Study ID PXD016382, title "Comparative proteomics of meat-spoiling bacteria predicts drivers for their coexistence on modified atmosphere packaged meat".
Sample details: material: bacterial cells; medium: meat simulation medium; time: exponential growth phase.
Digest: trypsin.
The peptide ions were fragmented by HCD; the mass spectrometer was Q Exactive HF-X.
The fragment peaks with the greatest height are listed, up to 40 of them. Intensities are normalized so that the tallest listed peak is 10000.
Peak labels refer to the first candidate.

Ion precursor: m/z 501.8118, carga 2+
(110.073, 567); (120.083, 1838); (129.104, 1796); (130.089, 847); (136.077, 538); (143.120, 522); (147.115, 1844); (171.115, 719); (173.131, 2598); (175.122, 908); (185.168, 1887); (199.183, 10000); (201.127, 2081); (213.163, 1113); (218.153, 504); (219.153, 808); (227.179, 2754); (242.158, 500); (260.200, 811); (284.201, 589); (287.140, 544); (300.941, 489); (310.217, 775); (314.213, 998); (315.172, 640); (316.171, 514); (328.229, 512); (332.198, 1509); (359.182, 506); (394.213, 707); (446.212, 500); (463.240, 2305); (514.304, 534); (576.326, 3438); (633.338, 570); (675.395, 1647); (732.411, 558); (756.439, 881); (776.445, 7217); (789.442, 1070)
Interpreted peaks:
* 147.12 = y1 +K
* 218.15 = y2 +A
* 332.20 = y3 +N
* 463.24 = y4 +M
* 576.33 = y5 +I
* 675.40 = y6 +V
* 776.45 = y7 +T
* 227.18 = b2 +LI
* 328.23 = b3 +T
* 129.10 = y1-H2O
* 130.09 = y1-NH3
* 201.13 = y2-NH3
* 315.17 = y3-NH3
* 446.21 = y4-NH3
* 310.22 = b3-H2O
* 199.18 = a2
* 185.17 = internal VI-CO
* 213.16 = internal VI
* 314.21 = internal ITV
* 359.18 = internal IMN
Suggested sequence: LITVIMNAK
Posterior probability: 99%
Mods: none
Calculated monoisotopic mass: 1001.5943 Da
Intensity explained: 72%
Cleavages seen: 7 of 8
Observed mass: 1001.609 Da
Order taken from the database: none